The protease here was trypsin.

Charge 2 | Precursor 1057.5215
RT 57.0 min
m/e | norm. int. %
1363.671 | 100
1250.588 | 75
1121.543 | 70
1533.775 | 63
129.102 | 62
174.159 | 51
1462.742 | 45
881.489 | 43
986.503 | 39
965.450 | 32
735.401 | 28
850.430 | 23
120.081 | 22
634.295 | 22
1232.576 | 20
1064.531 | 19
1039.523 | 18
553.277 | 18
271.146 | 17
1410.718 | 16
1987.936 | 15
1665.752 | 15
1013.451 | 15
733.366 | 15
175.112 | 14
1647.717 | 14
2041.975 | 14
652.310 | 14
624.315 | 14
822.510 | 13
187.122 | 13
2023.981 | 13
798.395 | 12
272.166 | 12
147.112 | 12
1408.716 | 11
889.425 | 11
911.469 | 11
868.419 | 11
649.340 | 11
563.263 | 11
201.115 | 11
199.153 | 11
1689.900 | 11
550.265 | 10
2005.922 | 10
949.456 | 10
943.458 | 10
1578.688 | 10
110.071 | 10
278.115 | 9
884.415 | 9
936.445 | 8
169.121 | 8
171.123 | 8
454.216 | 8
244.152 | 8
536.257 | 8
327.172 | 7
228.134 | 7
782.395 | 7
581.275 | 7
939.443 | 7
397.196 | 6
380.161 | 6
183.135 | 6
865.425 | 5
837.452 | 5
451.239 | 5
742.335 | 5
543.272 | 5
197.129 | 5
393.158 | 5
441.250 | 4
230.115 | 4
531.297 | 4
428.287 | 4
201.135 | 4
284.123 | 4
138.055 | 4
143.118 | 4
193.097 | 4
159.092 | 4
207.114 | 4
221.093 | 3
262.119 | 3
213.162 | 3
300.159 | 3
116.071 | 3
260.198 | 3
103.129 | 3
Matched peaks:
120.081  Imm-F
193.097  a(2)+
213.162  int(VI)
221.093  b(2)+
228.134  int(GVA)
262.119  int(GFG)
278.115  b(3)+
553.277  a(6)+
563.263  b(6)-H2O+
581.275  b(6)+
624.315  a(7)+
634.295  b(7)-H2O+
652.310  b(7)+
733.366  b(8)-H2O+
735.401  y(7)+
850.430  y(8)+
965.450  y(9)+
1064.531  y(10)+
1121.543  y(11)+
1232.576  y(12)-H2O+
1250.588  y(12)+
1363.671  y(13)+
1462.742  y(14)+
1533.775  y(15)+
Candidates: {"GYGFGVAVIEGVDDSTGTTIR": 0.99}
Modifications: none; Molecular formula: C92H144N24O33; Precursor mass error: -2.0 ppm; Explained intensity: 46%; Bonds covered: 11 of 20; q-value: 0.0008; Precursor neutral mass: 2113.028 Da